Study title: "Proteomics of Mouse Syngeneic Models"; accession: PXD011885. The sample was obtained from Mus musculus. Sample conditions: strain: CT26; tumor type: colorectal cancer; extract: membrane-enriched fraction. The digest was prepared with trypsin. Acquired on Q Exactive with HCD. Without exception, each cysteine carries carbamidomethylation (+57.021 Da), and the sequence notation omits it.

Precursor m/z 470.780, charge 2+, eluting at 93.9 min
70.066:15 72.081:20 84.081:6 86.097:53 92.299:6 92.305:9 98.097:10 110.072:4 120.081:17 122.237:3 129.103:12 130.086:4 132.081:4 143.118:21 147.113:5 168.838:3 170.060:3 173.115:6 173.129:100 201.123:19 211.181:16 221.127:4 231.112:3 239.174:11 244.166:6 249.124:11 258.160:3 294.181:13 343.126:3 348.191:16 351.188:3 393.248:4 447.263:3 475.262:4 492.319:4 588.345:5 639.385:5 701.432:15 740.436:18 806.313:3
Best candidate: SITFVVFK
Assignment confidence: 0.99
PTMs: none | Formula: C47H73N9O11 | Calculated mass: 939.5430 Da | Share of listed intensity explained: 68% | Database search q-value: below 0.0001 | Neutral mass: 939.545 Da | Residues the ladder does not order: S1-I2
Peaks accounted for: 72.08 -> immonium V, 84.08 -> immonium K-NH3, 86.10 -> immonium L/I, 120.08 -> immonium F, 129.10 -> y1-H2O+, 130.09 -> y1-NH3+, 147.11 -> y1+, 173.13 -> a2+, 201.12 -> b2+, 221.13 -> internal TF-CO, 231.11 -> internal TF-H2O, 249.12 -> internal TF, 294.18 -> y2+, 348.19 -> internal TFV, 393.25 -> y3+, 447.26 -> internal TFVV, 492.32 -> y4+, 639.39 -> y5+, 740.44 -> y6+